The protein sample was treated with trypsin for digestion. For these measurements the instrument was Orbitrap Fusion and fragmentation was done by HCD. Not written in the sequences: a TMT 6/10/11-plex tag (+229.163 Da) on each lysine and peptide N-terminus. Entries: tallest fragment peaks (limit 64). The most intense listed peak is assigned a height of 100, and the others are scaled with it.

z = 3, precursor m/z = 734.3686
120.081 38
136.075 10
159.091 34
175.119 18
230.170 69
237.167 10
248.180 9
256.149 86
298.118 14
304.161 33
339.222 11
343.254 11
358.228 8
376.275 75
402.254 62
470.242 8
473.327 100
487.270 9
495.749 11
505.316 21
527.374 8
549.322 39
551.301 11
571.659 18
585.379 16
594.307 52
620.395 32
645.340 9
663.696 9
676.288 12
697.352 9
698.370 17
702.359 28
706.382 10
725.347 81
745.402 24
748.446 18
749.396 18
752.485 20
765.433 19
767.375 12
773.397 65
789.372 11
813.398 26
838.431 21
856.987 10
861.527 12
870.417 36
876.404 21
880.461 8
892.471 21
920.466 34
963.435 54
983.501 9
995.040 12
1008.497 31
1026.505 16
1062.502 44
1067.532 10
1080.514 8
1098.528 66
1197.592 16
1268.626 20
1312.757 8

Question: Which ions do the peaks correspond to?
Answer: imm. Y (136.075), y1 (175.119), intact tag (230.170), y2 (304.161), b3 (594.307), y5 (676.288), a4 (697.352), b4 (725.347), y6 (789.372), b5 (838.431), y7 (876.404), y8 (963.435), b7-H2O (1008.497), b7 (1026.505), y9 (1062.502)

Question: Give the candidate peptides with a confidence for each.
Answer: YSNMLTSIVSSLQEDER (99%)

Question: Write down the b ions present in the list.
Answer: b3, b4, b5 and b7.

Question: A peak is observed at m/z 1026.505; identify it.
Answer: m/z 1026.505 represents b7, namely the first 7 residues (YSNMLTS), charge 1+.

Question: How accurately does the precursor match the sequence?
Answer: The calculated m/z is 734.3701, so the error is -2.0 ppm.